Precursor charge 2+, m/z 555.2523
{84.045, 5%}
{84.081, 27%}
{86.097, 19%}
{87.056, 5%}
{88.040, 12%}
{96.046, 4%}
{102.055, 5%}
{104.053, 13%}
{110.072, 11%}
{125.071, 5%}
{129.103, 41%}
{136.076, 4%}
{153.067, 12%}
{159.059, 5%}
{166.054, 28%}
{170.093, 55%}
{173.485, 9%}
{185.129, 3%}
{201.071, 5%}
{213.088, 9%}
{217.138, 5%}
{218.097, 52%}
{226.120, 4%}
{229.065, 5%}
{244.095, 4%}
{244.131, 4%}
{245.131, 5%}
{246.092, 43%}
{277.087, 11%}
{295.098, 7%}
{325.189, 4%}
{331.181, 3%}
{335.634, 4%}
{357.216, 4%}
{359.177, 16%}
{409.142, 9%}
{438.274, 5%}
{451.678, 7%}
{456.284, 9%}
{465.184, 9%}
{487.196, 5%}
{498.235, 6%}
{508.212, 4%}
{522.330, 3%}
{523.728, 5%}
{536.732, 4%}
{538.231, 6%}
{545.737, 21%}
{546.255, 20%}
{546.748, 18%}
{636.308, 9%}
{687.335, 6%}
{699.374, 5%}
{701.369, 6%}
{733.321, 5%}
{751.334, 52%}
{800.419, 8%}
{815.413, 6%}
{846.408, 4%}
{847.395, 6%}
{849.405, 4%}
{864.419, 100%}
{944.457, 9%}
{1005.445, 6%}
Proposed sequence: NMLDKVNEM[+15.9949] (almost certain)
Mods: oxidation on M9
Calculated mass: 1108.4893 Da
Mass error: +0.7 ppm
Interpreted peaks:
- 166.054: y1 +M[+15.9949]
- 295.098: y2 +E
- 409.142: y3 +N
- 508.212: y4 +V
- 636.308: y5 +K
- 751.334: y6 +D
- 864.419: y7 +L
- 498.235: y8 2+ +M
- 246.092: b2 +NM
- 359.177: b3 +L
- 701.369: b6 +DKV
- 815.413: b7 +N
- 944.457: b8 +E
- 277.087: y2-H2O
- 687.335: y6-CH4SO
- 733.321: y6-H2O
- 800.419: y7-CH4SO
- 846.408: y7-H2O
- 847.395: y7-NH3
- 229.065: b2-NH3
- 87.056: a1
- 218.097: a2
- 331.181: a3
- 546.255: precursor-H2O 2+
- 546.748: precursor-NH3 2+
- 217.138: int(ML-CO)
- 244.095: int(NE)
- 244.131: int(DK)
- 245.131: int(ML)
- 357.216: int(LDK)
- 456.284: int(LDKV)
- 84.045: imm E-H2O
- 84.081: imm K-NH3
- 86.097: imm L/I
- 88.040: imm D
- 102.055: imm E
- 104.053: imm M

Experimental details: The biological material was derived from Homo sapiens. Recorded for this sample: run type: fraction series; strain: SK-N-MC expressing HLA-A*02:01; material: cells; health: Ewing sarcoma; treatment: interferon gamma; dose: 100 IU/mL; time: 24 h; extract: HLA class I peptides (bb7.2 immunoprecipitation); fraction: 8. These peptides were analyzed without prior protease digestion. Which instrument and fragmentation? Orbitrap Fusion and HCD.